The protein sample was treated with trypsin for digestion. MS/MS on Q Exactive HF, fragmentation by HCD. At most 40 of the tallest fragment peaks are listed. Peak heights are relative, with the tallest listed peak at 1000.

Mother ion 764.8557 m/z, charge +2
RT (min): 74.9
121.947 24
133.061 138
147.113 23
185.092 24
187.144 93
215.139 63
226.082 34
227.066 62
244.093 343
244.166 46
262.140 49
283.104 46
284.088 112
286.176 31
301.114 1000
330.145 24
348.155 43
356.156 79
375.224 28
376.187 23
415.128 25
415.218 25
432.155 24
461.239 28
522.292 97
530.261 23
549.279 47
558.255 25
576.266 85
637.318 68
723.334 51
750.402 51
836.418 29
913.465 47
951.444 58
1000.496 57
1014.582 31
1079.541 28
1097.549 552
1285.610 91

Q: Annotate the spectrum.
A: 147.113 = y1, 185.092 = internal-PS, 226.082 = b2-18, 227.066 = b2-17, 244.093 = b2, 262.140 = y2, 283.104 = b3-18, 284.088 = b3-17, 301.114 = b3, 330.145 = internal-PSY-18, 348.155 = internal-PSY, 375.224 = y3, 376.187 = internal-LDF, 415.128 = b4-17, 432.155 = b4, 461.239 = internal-PSYL, 522.292 = y4, 549.279 = y9^2+, 576.266 = internal-PSYLD, 637.318 = y5, 723.334 = internal-PSYLDF, 750.402 = y6, 913.465 = y7, 1000.496 = y8, 1079.541 = y9-18, 1097.549 = y9, 1285.610 = y11

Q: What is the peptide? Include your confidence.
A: DQGMPSYLDFLDK [secure]

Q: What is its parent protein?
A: Protein CutA homolog (LOC116297729, A0A6P8I2X6, Actinia tenebrosa), residues 119 to 131.

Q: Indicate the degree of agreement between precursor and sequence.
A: Calculated m/z: 764.8530; error: +3.5 ppm.